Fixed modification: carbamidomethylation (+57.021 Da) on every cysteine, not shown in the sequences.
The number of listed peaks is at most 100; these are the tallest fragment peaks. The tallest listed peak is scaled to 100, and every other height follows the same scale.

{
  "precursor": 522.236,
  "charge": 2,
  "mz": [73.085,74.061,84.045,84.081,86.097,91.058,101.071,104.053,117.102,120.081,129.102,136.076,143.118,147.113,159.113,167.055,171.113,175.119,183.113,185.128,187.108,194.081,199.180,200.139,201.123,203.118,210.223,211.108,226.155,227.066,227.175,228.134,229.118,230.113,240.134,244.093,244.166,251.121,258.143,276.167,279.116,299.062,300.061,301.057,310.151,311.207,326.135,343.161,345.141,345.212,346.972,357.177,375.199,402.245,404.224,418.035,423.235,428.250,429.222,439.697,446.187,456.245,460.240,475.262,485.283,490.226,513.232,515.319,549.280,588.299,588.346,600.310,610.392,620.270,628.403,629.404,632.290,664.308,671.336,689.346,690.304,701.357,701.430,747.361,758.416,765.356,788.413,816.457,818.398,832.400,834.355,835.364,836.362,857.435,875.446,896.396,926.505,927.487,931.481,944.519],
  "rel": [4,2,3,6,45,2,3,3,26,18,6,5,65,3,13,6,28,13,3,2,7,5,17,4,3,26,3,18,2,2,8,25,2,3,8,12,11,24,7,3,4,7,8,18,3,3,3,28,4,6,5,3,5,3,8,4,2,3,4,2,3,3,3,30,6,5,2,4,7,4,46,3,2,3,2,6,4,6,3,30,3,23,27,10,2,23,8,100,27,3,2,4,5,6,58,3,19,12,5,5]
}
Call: FMTDM[+15.9949]GGLR - fairly confident
Formula: C43H70N12O14S2
Share of listed intensity explained: 18%
Measured neutral mass: 1042.457 Da
Fragment ions: 74.06 -> immonium T, 86.10 -> immonium L/I, 104.05 -> immonium M, 120.08 -> immonium F, 175.12 -> y_1, 251.12 -> a_2, 279.12 -> b_2, 402.25 -> y_4, 439.70 -> y_8-H2O²⁺, 485.28 -> y_5-CH4SO, 513.23 -> precursor-H2O²⁺, 549.28 -> y_5, 600.31 -> y_6-CH4SO, 664.31 -> y_6, 701.36 -> y_7-CH4SO, 765.36 -> y_7, 832.40 -> y_8-CH4SO, 896.40 -> y_8

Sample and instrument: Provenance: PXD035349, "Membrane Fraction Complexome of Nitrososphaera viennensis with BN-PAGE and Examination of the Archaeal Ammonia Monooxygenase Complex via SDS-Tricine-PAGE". Origin (species): Nitrososphaera viennensis EN76. Conditions of this sample: strain: EN76; material: membrane fraction; medium: freshwater medium with ammonium chloride and pyruvate; setting: continuous bioreactor culture; extract: n-dodecyl-beta-D-maltoside solubilised membrane proteins, gel bands. Peptides were generated by digestion with trypsin. Data acquired on Q Exactive HF. Charge deconvolution was applied to those fragments whose charge was readable.